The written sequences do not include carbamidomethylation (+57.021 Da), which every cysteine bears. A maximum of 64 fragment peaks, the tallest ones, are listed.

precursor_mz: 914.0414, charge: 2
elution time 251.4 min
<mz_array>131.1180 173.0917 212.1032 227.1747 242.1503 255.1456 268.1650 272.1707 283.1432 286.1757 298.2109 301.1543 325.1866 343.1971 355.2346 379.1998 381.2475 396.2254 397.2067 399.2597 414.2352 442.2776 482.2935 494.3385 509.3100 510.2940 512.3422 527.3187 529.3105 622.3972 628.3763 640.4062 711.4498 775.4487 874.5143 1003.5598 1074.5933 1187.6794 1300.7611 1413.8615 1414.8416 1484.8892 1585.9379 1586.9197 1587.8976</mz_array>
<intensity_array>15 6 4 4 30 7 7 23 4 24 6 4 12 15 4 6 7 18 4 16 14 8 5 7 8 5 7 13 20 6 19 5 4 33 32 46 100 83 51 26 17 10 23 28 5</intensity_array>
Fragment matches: {"y2": 272.1707, "y4": 442.2776, "y5": 529.3105, "y6": 628.3763, "y7": 775.4487, "y8": 874.5143, "y9": 1003.5598, "y10": 1074.5933, "y11": 1187.6794, "y12": 1300.7611, "y13": 1413.8615, "y14": 1484.8892, "y15": 1585.9379, "b2": 242.1503, "b3": 343.1971, "b4": 414.2352, "b5": 527.3187, "b6": 640.4062, "y2-NH3": 255.1456, "b3-H2O": 325.1866, "b4-H2O": 396.2254, "b4-NH3": 397.2067, "b5-H2O": 509.3100, "b5-NH3": 510.2940, "b6-H2O": 622.3972, "int TA": 173.0917, "int LL": 227.1747, "int GLP": 268.1650, "int TAL": 286.1757, "int ALL": 298.2109, "int TALL": 399.2597}
Best match: LQTALLLAEVFVSGLPR (prob. 0.99)
Modified residues: none | Formula: C85H143N21O23 | Theoretical neutral mass: 1826.0666 Da | Matched intensity: 85% | Backbone bonds with an ion: 13 of 16 | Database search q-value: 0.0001 | From protein: Sucrose synthase (SHCRBa_119_B13_R_140, A0A059Q181) | Protein positions: 209-225 | Stretches of unproven order: L1-Q2, G14-L15, P16-R17

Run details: Protease: trypsin. Instrument used: Q Exactive.